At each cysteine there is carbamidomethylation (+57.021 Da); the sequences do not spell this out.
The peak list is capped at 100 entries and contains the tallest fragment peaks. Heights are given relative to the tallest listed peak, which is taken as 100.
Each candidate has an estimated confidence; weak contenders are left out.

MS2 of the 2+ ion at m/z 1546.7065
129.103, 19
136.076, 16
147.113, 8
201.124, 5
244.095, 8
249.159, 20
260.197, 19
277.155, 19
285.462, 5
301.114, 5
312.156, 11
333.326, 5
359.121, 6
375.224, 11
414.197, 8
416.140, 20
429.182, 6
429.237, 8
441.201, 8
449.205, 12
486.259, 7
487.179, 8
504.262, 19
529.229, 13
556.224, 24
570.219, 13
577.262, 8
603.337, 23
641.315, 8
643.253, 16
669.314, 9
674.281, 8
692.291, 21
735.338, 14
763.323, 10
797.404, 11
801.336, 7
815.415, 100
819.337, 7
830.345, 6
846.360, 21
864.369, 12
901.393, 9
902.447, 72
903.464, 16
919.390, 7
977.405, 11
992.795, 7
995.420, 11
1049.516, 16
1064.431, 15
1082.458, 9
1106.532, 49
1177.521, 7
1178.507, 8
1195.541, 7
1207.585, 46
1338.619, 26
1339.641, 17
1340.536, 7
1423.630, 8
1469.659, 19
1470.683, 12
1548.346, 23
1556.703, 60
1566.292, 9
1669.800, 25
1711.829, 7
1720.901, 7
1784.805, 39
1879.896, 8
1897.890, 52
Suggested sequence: YLGDQDATMSILDISMMTGFSPDVEDLK (near certain)
PTMs: none
Chemical formula: C133H210N30O48S3
Monoisotopic mass: 3091.4076 Da
Mass error: -3.0 ppm
From protein: Complement C3 (C3, Q2UVX4)
Neutral mass: 3091.398 Da
Order not fixed by the main ion series: Y1-L2, G3-D4, P22-D23
Peak labels: 815.42 (y7) | 902.45 (y8) | 1556.70 (y14) | 1897.89 (y17) | 1106.53 (y10) | 1207.59 (y11) | 1784.81 (y16) | 1338.62 (y12) | 1669.80 (y15) | 556.22 (internal-PDVED) | 603.34 (y5) | 846.36 (b8-H2O) | 692.29 (b6) | 249.16 (a2) | 416.14 (internal-GDQD) | 277.16 (b2) | 1469.66 (y13) | 504.26 (y4) | 260.20 (y2) | 129.10 (y1-H2O) | 136.08 (Imm-Y) | 1049.52 (y9) | 1064.43 (b10-H2O) | 449.21 (b4) | 864.37 (b8) | 977.41 (b9-H2O) | 375.22 (y3) | 312.16 (internal-PDV) | 995.42 (b9) | 797.40 (y7-H2O) | 763.32 (b7) | 669.31 (internal-PDVEDL) | 1082.46 (b10) | 1423.63 (b13) | 674.28 (b6-H2O) | 414.20 (internal-LGDQ) | 1879.90 (y17-H2O) | 441.20 (internal-PDVE) | 244.10 (internal-DQ) | 1178.51 (b11-NH3) | 147.11 (y1) | 577.26 (b5) | 429.24 (internal-SILD) | 1177.52 (b11-H2O) | 1195.54 (b11) | 486.26 (y4-H2O) | 359.12 (internal-DQD) | 201.12 (internal-SI) | 301.11 (internal-GDQ)

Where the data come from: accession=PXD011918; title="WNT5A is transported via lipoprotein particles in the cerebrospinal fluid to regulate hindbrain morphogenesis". Derived from Rattus norvegicus. Proteolysis was carried out with trypsin. The instrument was LTQ Orbitrap Elite.